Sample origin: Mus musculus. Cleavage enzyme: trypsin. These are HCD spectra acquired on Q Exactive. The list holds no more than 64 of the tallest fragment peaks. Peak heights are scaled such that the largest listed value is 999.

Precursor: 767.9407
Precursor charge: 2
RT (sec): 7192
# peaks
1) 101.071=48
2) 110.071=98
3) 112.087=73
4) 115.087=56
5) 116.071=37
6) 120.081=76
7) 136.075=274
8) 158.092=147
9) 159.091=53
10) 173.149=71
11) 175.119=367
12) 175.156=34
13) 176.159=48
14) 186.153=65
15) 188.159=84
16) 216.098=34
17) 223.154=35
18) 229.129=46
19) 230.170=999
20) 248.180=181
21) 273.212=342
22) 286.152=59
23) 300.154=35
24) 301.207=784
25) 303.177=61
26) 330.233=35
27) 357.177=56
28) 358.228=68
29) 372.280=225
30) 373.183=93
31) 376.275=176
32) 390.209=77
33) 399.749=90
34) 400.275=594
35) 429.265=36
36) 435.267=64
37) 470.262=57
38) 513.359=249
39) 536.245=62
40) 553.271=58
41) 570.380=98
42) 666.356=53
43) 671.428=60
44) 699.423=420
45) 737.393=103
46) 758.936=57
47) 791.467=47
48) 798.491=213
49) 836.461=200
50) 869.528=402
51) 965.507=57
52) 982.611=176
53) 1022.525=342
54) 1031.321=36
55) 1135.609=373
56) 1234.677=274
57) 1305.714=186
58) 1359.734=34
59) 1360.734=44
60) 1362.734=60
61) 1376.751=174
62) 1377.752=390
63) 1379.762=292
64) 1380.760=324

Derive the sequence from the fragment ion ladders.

For the precursor at m/z 767.9407 in charge state 2+, the neutral mass is 1533.867 Da.

The y ions, taken from the C-terminus, build up from water plus a proton (19.018):
y1 175.119: +156.101 = R
y ion 303.177: +128.058 = a gap (could be Q, or A + G, in either order)
y ion 390.209: +87.032 = S
y ion 553.271: +163.062 = Y
y ion 666.356: +113.085 = L/I
y ion 737.393: +71.037 = A
y ion 836.461: +99.068 = V
y ion 965.507: +129.046 = E
y ion 1022.525: +57.018 = G
y ion 1135.609: +113.084 = L/I
y ion 1234.677: +99.068 = V
Intact peptide (MH+) less the final y ion: 300.20 = A with the terminal +229.16

b series, read from the N-terminus, beginning at a proton (1.007):
b1 301.207: +300.200 = A with the terminal +229.16
b2 400.275: +99.068 = V
b3 513.359: +113.084 = L/I
b4 570.380: +57.021 = G
b5 699.423: +129.043 = E
b6 798.491: +99.068 = V
b7 869.528: +71.037 = A
b8 982.611: +113.083 = L/I

Result: [TMT6plex]-AVLGEVALYS[gap 128.058]R, incomplete where a mass is shown. L is written for L/I.

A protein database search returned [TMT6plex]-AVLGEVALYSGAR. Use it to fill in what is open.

128.058 = GA (calculated 128.059)
Calculated mass 1533.872 Da; observed 1533.867 Da.

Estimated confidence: secure
Peak assignments:
- imm. R-17, 112.087
- imm. Y, 136.075
- y1-17, 158.092
- y1, 175.119
- int SGA, 216.098
- y2-17, 229.129
- intact tag, 230.170
- a1, 273.212
- y3-17, 286.152
- int LGE, 300.154
- b1, 301.207
- y3, 303.177
- int GEVA, 357.177
- a2, 372.280
- y4-17, 373.183
- y4, 390.209
- b2, 400.275
- b3, 513.359
- y5-17, 536.245
- y5, 553.271
- b4, 570.380
- y6, 666.356
- a5, 671.428
- b5, 699.423
- y7, 737.393
- precursor-18^2, 758.936
- b6, 798.491
- y8, 836.461
- b7, 869.528
- y9, 965.507
- b8, 982.611
- y10, 1022.525
- y11, 1135.609
- y12, 1234.677